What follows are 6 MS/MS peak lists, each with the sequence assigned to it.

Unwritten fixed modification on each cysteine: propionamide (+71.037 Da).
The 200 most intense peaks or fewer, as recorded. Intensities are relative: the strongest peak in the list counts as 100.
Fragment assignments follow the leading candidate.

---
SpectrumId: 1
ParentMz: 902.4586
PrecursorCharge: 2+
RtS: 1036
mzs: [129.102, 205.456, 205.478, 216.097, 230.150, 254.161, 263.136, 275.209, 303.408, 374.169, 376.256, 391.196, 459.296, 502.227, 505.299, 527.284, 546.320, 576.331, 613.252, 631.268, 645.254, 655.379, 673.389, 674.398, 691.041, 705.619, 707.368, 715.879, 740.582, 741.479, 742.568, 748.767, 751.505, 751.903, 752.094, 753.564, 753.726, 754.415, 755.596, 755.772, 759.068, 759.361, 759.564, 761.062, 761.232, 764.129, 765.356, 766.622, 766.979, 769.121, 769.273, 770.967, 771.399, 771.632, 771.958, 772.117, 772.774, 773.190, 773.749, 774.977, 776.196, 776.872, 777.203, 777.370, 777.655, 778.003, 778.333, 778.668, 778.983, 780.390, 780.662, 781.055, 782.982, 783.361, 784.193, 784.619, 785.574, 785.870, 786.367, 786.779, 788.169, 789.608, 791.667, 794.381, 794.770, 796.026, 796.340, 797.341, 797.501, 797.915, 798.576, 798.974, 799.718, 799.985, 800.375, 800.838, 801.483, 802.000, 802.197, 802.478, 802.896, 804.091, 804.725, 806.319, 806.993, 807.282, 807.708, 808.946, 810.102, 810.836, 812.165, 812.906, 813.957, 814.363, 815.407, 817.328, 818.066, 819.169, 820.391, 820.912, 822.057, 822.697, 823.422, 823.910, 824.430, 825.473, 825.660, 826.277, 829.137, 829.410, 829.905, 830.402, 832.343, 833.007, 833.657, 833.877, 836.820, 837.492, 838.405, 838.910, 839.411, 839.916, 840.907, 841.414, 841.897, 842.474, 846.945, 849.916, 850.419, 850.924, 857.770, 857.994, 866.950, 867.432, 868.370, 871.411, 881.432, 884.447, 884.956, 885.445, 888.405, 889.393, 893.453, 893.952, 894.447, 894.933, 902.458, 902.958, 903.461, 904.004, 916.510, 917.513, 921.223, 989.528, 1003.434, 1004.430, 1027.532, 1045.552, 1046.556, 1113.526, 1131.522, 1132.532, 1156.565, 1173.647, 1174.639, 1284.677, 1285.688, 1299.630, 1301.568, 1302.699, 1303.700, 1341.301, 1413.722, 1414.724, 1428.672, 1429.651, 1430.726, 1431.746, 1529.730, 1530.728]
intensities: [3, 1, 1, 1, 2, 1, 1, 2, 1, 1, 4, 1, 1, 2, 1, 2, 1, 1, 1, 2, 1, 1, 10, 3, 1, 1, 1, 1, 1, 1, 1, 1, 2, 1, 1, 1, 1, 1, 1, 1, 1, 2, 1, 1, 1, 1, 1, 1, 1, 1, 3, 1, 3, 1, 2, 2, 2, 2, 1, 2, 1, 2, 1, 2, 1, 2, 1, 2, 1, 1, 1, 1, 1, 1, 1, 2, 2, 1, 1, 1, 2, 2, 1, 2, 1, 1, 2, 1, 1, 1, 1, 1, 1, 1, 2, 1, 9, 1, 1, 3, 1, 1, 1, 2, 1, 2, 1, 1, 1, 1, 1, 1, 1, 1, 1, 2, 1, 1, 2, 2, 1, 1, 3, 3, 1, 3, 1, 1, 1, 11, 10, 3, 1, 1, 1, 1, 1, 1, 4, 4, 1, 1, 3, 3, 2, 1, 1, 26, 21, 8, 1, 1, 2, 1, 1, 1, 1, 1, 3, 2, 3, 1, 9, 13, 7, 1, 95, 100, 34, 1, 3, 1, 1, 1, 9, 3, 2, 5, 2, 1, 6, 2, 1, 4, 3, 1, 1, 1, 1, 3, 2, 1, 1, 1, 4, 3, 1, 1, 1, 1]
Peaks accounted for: 275.209 [y2 +KK] | 376.256 [y3 +T] | 505.299 [y4 +E] | 576.331 [y5 +A] | 673.389 [y6 +P] | 801.483 [y7 +K] | 916.510 [y8 +D] | 1045.552 [y9 +E] | 1173.647 [y10 +K] | 1302.699 [y11 +E] | 715.879 [y12++ +Q] | 823.422 [y14++ +SQ] | 866.950 [y15++ +S] | 374.169 [b4] | 502.227 [b5 +Q] | 631.268 [b6 +E] | 759.361 [b7 +K] | 888.405 [b8 +E] | 1003.434 [b9 +D] | 1131.522 [b10 +K] | 1299.630 [b12 +PA] | 1428.672 [b13 +E] | 765.356 [b14++ +T] | 829.410 [b15++ +K] | 129.102 [y1-H2O] | 655.379 [y6-H2O] | 1027.532 [y9-H2O] | 1284.677 [y11-H2O] | 1413.722 [y12-NH3] | 707.368 [y12-NH3++] | 771.399 [y13-NH3++] | 613.252 [b6-H2O] | 1113.526 [b10-H2O] | 820.391 [b15-H2O++] | 893.453 [p-H2O++] | 893.952 [p-NH3++] | 902.458 [p++] | 216.097 [int(SQ)] | 230.150 [int(TK)] | 527.284 [int(PAETK)] | 674.398 [y6 isotope] | 829.905 [b15++ isotope] | 830.402 [b15++ 2nd isotope] | 894.447 [p-NH3++ isotope] | 902.958 [p++ isotope] | 903.461 [p++ 2nd isotope] | 917.513 [y8 isotope] | 1004.430 [b9 isotope] | 1046.556 [y9 isotope] | 1132.532 [b10 isotope] | 1285.688 [y11-H2O isotope] | 1303.700 [y11 isotope] | 1414.724 [y12-NH3 isotope]
Candidates:
* ASSQQEKEDKPAETKK - secure

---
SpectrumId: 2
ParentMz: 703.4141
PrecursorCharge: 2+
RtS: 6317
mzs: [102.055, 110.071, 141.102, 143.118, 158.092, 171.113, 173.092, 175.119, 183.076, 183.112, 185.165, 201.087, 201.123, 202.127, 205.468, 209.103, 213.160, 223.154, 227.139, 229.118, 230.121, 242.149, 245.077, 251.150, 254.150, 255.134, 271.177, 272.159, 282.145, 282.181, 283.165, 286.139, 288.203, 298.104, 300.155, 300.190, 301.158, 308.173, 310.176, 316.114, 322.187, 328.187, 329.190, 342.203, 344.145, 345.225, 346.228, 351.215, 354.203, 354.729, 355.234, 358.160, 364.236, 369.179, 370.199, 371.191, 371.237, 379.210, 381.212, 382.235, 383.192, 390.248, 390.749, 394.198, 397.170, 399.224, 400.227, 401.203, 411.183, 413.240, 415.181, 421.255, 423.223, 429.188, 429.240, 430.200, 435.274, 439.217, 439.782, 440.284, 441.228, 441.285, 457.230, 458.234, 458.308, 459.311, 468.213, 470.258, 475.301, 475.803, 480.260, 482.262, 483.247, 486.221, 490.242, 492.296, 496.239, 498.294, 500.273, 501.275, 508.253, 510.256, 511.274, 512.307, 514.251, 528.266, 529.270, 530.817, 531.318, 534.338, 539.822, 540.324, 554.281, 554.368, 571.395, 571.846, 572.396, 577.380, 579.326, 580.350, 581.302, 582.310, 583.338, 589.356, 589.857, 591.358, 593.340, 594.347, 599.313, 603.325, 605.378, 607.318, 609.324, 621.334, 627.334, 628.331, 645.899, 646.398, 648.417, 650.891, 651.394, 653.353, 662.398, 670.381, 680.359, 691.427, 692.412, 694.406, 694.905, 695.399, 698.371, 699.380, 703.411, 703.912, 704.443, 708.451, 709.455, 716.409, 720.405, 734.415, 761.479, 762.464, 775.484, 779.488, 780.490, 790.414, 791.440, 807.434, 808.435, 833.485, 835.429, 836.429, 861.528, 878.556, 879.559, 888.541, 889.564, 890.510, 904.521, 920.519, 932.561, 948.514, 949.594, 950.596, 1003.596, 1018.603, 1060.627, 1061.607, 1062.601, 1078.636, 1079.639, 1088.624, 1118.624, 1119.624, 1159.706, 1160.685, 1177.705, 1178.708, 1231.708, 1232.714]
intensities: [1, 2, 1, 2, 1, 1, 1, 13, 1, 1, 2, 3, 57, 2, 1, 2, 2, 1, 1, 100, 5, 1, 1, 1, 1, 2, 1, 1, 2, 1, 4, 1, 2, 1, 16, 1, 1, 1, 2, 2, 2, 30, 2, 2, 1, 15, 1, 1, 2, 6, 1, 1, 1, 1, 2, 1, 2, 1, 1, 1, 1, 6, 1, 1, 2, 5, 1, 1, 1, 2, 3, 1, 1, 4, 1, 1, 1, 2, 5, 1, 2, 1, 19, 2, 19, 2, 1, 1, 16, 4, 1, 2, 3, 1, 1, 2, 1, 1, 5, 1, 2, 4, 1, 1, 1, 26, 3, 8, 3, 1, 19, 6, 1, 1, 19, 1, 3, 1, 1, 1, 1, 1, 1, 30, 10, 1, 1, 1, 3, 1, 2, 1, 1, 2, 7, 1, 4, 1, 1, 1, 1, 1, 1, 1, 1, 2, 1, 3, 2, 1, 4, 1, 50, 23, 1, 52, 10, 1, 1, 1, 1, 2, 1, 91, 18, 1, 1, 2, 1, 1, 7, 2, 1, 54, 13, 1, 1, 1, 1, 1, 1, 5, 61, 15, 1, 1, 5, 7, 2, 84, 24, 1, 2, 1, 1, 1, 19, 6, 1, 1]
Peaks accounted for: 175.119 [y1 +R] | 288.203 [y2 +I] | 345.225 [y3 +G] | 458.308 [y4 +L] | 571.395 [y5 +I] | 708.451 [y6 +H] | 354.729 [y6++] | 779.488 [y7 +A] | 390.248 [y7++] | 878.556 [y8 +V] | 439.782 [y8++] | 949.594 [y9 +A] | 475.301 [y9++] | 1078.636 [y10 +E] | 539.822 [y10++] | 1177.705 [y11 +V] | 589.356 [y11++] | 645.899 [y12++ +L] | 229.118 [b2 +DL] | 328.187 [b3 +V] | 457.230 [b4 +E] | 528.266 [b5 +A] | 627.334 [b6 +V] | 698.371 [b7 +A] | 835.429 [b8 +H] | 948.514 [b9 +I] | 1061.607 [b10 +L] | 1118.624 [b11 +G] | 1231.708 [b12 +I] | 158.092 [y1-NH3] | 271.177 [y2-NH3] | 554.368 [y5-NH3] | 691.427 [y6-NH3] | 762.464 [y7-NH3] | 861.528 [y8-NH3] | 932.561 [y9-NH3] | 1060.627 [y10-H2O] | 530.817 [y10-H2O++] | 1160.685 [y11-NH3] | 580.350 [y11-H2O++] | 310.176 [b3-H2O] | 439.217 [b4-H2O] | 510.256 [b5-H2O] | 609.324 [b6-H2O] | 680.359 [b7-H2O] | 201.123 [a2] | 300.190 [a3] | 500.273 [a5] | 670.381 [a7] | 807.434 [a8] | 920.519 [a9] | 694.406 [p-H2O++] | 703.411 [p++] | 143.118 [int(AV-CO)] | 171.113 [int(AV)] | 173.092 [int(EA-CO)] | 183.076 [int(EA-H2O)] | 185.165 [int(LV-CO)] | 201.087 [int(EA)] | 209.103 [int(AH)] | 213.160 [int(LV)] | 223.154 [int(HI-CO)] | 242.149 [int(AVA)] | 251.150 [int(HI)] | 282.145 [int(VEA-H2O)] | 300.155 [int(VEA)] | 308.173 [int(VAH)] | 322.187 [int(AHI)] | 342.203 [int(LVE)] | 364.236 [int(HIL)] | 371.191 [int(EAVA)] | 379.210 [int(AVAH)] | 399.224 [int(VEAV)] | 413.240 [int(LVEA)] | 421.255 [int(VAHI)] | 435.274 [int(AHIL)] | 102.055 [immonium E] | 110.071 [immonium H] | 202.127 [a2 isotope] | 230.121 [b2 isotope] | 301.158 [int(VEA) isotope] | 329.190 [b3 isotope] | 346.228 [y3 isotope] | 355.234 [y6++ isotope] | 390.749 [y7++ isotope] | 400.227 [int(VEAV) isotope] | 440.284 [y8++ isotope] | 458.234 [b4 isotope] | 459.311 [y4 isotope] | 475.803 [y9++ isotope] | 501.275 [a5 isotope] | 529.270 [b5 isotope] | 531.318 [y10-H2O++ isotope] | 540.324 [y10++ isotope] | 572.396 [y5 isotope] | 589.857 [y11++ isotope] | 646.398 [y12++ isotope] | 694.905 [p-H2O++ isotope] | 699.380 [b7 isotope] | 703.912 [p++ isotope] | 709.455 [y6 isotope] | 780.490 [y7 isotope] | 808.435 [a8 isotope] | 836.429 [b8 isotope] | 879.559 [y8 isotope] | 950.596 [y9 isotope] | 1079.639 [y10 isotope] | 1119.624 [b11 isotope] | 1178.708 [y11 isotope] | 1232.714 [b12 isotope]
Candidates:
* DLVEAVAHILGIR - secure

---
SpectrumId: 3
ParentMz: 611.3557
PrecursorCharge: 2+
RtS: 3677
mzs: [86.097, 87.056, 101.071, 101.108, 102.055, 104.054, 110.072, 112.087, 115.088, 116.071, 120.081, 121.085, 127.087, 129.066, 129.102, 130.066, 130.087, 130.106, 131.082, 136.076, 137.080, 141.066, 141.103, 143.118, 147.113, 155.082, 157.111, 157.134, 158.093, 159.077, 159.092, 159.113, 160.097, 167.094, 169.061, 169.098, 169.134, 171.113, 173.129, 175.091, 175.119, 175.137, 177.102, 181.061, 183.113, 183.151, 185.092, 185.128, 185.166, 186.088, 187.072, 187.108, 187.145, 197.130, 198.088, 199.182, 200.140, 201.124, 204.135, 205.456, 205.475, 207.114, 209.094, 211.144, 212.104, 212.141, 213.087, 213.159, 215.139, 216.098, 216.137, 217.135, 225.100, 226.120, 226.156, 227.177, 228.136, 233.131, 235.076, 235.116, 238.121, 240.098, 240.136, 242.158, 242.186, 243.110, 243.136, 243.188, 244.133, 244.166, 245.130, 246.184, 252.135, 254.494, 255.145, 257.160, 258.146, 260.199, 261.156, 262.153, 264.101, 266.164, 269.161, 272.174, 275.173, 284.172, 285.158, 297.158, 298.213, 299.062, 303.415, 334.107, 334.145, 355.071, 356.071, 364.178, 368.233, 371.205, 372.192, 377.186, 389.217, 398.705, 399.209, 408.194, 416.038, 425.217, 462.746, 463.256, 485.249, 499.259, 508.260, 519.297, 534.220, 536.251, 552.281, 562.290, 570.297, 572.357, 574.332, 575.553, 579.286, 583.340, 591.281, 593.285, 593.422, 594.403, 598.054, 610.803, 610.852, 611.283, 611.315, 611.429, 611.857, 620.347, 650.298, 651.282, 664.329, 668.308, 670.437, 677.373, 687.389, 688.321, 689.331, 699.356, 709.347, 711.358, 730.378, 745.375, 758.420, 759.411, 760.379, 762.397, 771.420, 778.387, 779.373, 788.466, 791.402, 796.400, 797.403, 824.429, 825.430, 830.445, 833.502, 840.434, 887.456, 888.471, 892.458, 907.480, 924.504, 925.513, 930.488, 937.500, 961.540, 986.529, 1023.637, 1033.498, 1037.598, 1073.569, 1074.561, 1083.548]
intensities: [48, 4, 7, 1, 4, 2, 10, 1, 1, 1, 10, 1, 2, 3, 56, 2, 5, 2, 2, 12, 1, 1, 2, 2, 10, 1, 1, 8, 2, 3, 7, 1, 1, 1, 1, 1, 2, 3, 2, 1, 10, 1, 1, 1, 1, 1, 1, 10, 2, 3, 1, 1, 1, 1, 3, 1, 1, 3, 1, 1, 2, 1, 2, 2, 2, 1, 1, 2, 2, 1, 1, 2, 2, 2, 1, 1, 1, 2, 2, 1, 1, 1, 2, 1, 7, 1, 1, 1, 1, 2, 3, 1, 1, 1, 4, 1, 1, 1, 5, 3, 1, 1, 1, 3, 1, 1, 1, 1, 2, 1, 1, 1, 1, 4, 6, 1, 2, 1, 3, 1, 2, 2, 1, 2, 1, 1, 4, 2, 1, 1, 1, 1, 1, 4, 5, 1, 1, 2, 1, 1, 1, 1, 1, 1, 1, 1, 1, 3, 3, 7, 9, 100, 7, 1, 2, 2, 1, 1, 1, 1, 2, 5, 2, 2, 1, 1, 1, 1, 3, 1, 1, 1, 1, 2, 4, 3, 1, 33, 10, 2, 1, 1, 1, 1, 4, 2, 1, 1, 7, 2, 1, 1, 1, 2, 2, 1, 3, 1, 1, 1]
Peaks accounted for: 147.113 [y1 +K] | 261.156 [y2 +N] | 389.217 [y3 +Q] | 552.281 [y4 +Y] | 699.356 [y5 +F] | 796.400 [y6 +P] | 398.705 [y6++] | 924.504 [y7 +K] | 462.746 [y7++] | 1037.598 [y8 +I] | 519.297 [y8++] | 185.128 [b2 +LA] | 298.213 [b3 +I] | 670.437 [b6 +KPF] | 833.502 [b7 +Y] | 961.540 [b8 +Q] | 129.102 [y1-H2O] | 130.087 [y1-NH3] | 244.133 [y2-NH3] | 371.205 [y3-H2O] | 372.192 [y3-NH3] | 779.373 [y6-NH3] | 907.480 [y7-NH3] | 157.134 [a2] | 217.135 [int(PF-CO)] | 226.156 [int(KP)] | 242.186 [int(IK)] | 243.110 [int(QN)] | 245.130 [int(PF)] | 408.194 [int(PFY)] | 536.251 [int(PFYQ)] | 650.298 [int(PFYQN)] | 86.097 [immonium L/I] | 87.056 [immonium N] | 101.071 [immonium Q] | 101.108 [immonium K] | 120.081 [immonium F] | 136.076 [immonium Y] | 121.085 [immonium F isotope] | 130.106 [y1-H2O isotope] | 137.080 [immonium Y isotope] | 243.188 [int(IK) isotope] | 399.209 [y6++ isotope] | 797.403 [y6 isotope] | 925.513 [y7 isotope]
Candidates:
* LAIKPFYQNK - secure

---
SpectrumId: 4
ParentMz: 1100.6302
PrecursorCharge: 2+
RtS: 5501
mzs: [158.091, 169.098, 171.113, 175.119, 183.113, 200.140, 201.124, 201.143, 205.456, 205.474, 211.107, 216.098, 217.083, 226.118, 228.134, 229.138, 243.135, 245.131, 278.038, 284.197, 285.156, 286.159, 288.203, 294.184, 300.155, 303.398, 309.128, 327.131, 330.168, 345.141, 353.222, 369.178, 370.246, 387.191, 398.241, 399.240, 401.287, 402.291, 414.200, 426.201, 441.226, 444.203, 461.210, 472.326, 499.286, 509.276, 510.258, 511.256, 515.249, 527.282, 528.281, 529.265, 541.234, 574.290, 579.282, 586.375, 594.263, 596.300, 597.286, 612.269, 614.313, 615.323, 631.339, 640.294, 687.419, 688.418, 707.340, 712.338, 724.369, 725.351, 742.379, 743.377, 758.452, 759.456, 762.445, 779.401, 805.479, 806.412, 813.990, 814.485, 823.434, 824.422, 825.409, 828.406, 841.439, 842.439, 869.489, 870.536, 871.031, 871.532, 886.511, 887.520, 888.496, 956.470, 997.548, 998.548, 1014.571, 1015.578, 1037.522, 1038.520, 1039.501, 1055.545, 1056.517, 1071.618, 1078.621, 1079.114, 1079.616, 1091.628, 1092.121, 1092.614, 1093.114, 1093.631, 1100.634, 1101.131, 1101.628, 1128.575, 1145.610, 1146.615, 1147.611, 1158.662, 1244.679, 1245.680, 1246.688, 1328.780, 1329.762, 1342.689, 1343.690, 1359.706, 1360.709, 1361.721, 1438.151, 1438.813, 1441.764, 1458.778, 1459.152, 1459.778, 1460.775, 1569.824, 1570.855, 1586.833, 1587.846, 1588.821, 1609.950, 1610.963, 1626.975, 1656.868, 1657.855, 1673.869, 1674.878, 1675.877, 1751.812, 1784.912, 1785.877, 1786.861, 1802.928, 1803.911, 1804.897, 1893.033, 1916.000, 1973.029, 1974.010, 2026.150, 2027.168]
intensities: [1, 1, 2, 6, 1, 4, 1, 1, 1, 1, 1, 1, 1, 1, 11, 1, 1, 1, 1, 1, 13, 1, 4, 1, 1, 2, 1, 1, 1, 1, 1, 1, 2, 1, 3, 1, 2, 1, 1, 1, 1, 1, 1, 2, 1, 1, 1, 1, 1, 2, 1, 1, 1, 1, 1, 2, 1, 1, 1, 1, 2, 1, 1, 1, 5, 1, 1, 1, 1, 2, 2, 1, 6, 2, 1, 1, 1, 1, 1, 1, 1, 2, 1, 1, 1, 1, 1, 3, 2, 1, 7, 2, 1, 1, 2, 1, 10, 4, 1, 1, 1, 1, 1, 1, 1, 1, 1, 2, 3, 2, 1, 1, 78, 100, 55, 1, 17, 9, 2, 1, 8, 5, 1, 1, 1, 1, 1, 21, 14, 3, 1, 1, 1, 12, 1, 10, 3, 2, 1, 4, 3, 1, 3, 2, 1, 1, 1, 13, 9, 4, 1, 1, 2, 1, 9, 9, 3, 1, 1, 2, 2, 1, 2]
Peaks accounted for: 175.119 [y1 +R] | 288.203 [y2 +L] | 401.287 [y3 +I] | 762.445 [y6 +PTY] | 1626.975 [y15] | 813.990 [y15++] | 870.536 [y16++ +L] | 245.131 [b2 +ML] | 461.210 [b4 +SE] | 574.290 [b5 +L] | 742.379 [b7 +PA] | 1438.813 [b14] | 2026.150 [b19] | 158.091 [y1-NH3] | 1071.618 [y9-NH3] | 1158.662 [y10-NH3] | 1328.780 [y12-NH3] | 1609.950 [y15-NH3] | 805.479 [y15-NH3++] | 724.369 [b7-H2O] | 1091.628 [p-H2O++] | 1092.121 [p-NH3++] | 1100.634 [p++] | 402.291 [y3 isotope] | 743.377 [b7 isotope] | 814.485 [y15++ isotope] | 871.031 [y16++ isotope] | 871.532 [y16++ 2nd isotope] | 1092.614 [p-NH3++ isotope] | 1093.114 [p-NH3++ 2nd isotope] | 1101.131 [p++ isotope] | 1101.628 [p++ 2nd isotope] | 1610.963 [y15-NH3 isotope] | 2027.168 [b19 isotope]
Candidates:
* MLSELPALGISGIRPTYILR - probable

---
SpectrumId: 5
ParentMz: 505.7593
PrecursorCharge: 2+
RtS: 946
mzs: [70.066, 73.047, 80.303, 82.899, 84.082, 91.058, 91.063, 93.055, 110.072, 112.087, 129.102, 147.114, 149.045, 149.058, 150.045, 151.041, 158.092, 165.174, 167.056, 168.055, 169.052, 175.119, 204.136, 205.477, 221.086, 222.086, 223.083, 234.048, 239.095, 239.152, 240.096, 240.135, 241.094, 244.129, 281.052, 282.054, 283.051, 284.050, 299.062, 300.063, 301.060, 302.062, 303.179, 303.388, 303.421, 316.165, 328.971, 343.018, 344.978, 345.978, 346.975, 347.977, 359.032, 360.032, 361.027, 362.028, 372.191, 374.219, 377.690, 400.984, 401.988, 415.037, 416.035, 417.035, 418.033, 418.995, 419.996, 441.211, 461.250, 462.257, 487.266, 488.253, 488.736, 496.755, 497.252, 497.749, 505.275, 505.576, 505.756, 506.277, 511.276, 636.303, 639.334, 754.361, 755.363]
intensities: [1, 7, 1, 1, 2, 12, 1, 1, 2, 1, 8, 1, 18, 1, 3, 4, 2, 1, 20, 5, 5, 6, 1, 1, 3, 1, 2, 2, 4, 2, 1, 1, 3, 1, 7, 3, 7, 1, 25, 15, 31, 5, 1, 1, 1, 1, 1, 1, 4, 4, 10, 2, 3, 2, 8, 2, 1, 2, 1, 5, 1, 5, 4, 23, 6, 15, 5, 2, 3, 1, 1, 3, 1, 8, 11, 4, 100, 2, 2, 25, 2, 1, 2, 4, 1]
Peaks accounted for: 175.119 [y1 +R] | 303.179 [y3 +GA] | 374.219 [y4 +A] | 511.276 [y5 +H] | 639.334 [y6 +Q] | 754.361 [y7 +D] | 377.690 [y7++] | 372.191 [b3 +QKD] | 158.092 [y1-NH3] | 239.152 [b2-H2O] | 240.135 [b2-NH3] | 496.755 [p-H2O++] | 497.252 [p-NH3++] | 84.082 [immonium K-NH3] | 110.072 [immonium H] | 112.087 [immonium R-NH3] | 755.363 [y7 isotope]
Candidates:
* QKDQHAGAR - probable

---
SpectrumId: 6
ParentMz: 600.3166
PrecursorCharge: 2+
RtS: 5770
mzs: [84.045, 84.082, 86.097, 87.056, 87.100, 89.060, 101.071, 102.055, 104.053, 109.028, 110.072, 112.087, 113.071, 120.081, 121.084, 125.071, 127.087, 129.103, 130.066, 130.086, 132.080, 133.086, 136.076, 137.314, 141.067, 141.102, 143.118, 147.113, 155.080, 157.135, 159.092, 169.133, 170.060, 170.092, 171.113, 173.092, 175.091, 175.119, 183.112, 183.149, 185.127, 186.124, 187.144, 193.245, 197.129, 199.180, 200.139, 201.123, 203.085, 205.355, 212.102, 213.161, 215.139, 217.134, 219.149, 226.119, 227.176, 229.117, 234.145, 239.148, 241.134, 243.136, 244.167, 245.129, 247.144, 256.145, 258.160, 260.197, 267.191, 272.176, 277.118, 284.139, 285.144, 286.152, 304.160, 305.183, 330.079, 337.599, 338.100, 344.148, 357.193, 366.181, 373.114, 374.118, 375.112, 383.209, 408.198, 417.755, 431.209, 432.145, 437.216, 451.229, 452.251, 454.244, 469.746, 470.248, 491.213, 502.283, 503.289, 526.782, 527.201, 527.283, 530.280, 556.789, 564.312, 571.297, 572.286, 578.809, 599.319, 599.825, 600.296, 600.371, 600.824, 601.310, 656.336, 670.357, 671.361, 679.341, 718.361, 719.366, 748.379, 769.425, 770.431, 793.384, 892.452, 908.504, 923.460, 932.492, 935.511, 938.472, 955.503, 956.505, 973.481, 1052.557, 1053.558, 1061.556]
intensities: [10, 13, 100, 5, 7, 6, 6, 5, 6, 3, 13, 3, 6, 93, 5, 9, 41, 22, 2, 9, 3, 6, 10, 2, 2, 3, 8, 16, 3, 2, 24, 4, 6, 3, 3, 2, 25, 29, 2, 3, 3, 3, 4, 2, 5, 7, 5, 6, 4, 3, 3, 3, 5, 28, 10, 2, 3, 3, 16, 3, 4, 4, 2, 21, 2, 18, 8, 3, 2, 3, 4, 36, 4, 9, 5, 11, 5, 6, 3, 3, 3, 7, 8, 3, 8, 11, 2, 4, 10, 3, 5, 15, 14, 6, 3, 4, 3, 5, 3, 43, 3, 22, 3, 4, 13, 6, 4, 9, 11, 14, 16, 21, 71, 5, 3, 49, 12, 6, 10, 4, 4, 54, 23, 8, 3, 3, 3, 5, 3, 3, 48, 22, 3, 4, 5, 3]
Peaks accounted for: 147.113 [y1 +K] | 234.145 [y2 +S] | 305.183 [y3 +A] | 452.251 [y4 +F] | 670.357 [y6 +AF] | 769.425 [y7 +V] | 955.503 [y8 +W] | 1052.557 [y9 +P] | 526.782 [y9++] | 245.129 [b2 +FP] | 431.209 [b3 +W] | 530.280 [b4 +V] | 748.379 [b6 +AF] | 129.103 [y1-H2O] | 130.086 [y1-NH3] | 938.472 [y8-NH3] | 469.746 [y8-NH3++] | 217.134 [a2] | 502.283 [a4] | 357.193 [int(WVA)] | 366.181 [int(AFF)] | 383.209 [int(PWV)] | 437.216 [int(AFFA)] | 454.244 [int(PWVA)] | 601.310 [int(PWVAF)] | 84.082 [immonium K-NH3] | 120.081 [immonium F] | 159.092 [immonium W] | 121.084 [immonium F isotope] | 470.248 [y8-NH3++ isotope] | 503.289 [a4 isotope] | 527.283 [y9++ isotope] | 671.361 [y6 isotope] | 770.431 [y7 isotope] | 956.505 [y8 isotope] | 1053.558 [y9 isotope]
Candidates:
* FPWVAFFASK - secure

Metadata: Species: Homo sapiens. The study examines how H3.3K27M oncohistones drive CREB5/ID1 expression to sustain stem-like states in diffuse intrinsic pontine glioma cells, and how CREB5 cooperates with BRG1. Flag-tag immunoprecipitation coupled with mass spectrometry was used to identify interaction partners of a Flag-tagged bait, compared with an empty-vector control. Sample conditions: material: anti-Flag immunoprecipitate from whole-cell lysate; extract: Flag affinity pull-down, SDS-PAGE gel bands. Protease: trypsin. These are HCD spectra acquired on Q Exactive HF.